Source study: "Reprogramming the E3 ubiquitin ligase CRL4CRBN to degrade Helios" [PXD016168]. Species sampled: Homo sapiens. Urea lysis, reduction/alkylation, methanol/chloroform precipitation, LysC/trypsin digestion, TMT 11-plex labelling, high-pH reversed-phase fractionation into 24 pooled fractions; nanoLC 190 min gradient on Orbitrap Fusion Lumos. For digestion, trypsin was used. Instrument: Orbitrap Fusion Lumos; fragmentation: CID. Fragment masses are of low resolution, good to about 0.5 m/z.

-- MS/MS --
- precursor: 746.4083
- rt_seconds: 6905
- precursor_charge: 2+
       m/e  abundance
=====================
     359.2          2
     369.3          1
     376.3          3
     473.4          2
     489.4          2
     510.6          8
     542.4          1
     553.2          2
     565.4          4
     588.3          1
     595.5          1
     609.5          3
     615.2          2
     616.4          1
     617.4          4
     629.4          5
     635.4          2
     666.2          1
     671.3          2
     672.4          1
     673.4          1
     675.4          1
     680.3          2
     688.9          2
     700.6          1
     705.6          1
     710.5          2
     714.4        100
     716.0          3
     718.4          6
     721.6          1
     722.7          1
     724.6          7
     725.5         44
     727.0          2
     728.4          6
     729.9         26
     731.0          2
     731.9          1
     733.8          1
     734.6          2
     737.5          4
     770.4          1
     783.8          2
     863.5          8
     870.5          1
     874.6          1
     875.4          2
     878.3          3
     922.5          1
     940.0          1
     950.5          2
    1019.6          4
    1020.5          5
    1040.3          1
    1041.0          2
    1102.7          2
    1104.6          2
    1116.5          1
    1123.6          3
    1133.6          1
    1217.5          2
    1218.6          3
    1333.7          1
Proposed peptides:
  [TMT6plex]-EYLLDM[Oxidation]IPPR (prob. 0.90)
Chemical formula: C65[13C]4H111N14[15N]O19S
Theoretical neutral mass: 1490.8006 Da
Bond coverage: 2 of 9
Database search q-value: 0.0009
Neutral mass: 1490.802 Da
Stretches of unproven order: E1-D5, M6-I7, P8-R10
Peak annotations: 617.4 (b3-H2O), 629.4 (y5), 737.5 (precursor-H2O(2+)), 863.5 (b5), 1123.6 (b7)